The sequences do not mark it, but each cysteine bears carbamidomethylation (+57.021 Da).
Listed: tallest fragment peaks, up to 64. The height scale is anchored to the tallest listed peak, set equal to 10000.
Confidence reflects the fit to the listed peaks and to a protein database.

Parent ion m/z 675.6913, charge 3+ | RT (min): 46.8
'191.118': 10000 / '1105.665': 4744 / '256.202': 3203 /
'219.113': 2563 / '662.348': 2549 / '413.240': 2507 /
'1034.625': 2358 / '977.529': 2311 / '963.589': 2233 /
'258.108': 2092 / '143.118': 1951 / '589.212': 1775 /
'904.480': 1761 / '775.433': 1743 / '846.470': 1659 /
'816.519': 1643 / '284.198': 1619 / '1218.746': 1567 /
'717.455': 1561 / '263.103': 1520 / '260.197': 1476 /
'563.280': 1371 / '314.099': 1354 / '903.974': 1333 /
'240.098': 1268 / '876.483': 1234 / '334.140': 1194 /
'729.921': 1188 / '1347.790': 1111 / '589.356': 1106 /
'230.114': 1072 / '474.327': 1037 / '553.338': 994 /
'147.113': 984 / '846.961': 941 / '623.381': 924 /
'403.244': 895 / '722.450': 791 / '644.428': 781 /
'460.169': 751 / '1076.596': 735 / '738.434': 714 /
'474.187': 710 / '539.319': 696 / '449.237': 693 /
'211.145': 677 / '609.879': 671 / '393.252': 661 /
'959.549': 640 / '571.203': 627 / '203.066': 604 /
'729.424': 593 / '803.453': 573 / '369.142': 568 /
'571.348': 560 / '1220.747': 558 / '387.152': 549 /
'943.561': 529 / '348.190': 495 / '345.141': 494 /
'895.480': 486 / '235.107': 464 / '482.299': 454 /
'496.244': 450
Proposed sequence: AFDSEQEIAAFVKDTILK
Posterior probability: 99%
Could also be: none
PTMs: none
Error: +2.7 ppm
Matched intensity: 61%
Cleavages seen: 14 of 17
Measured neutral mass: 2024.052 Da
Residues whose order the peaks leave open: A1-F2, S4-E5, T15-I16
Identified fragments:
147.113	y1
191.118	a2
203.066	int. DS
219.113	b2
230.114	int. EQ-CO
235.107	int. FD-CO
240.098	int. EQ-H2O
258.108	int. EQ
260.197	y2
263.103	int. FD
334.140	b3
345.141	int. SEQ
369.142	int. EQE-H2O
387.152	int. EQE
460.169	int. DSEQ
474.187	int. SEQE
474.327	y4
482.299	y8^2+
553.338	y10^2+
571.348	y5-H2O
589.356	y5
609.879	y11^2+
717.455	y6
729.424	y13-H2O^2+
729.921	y13-NH3^2+
738.434	y13^2+
816.519	y7
846.470	y15^2+
903.974	y16^2+
904.480	y16^2+ isotope
963.589	y8
1034.625	y9
1105.665	y10
1218.746	y11
1347.790	y12

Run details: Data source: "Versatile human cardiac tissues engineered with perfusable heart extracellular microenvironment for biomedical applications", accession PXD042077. Species of origin: Sus scrofa domesticus. Proteolysis: trypsin. For these measurements the instrument was Q Exactive HF and fragmentation was done by HCD.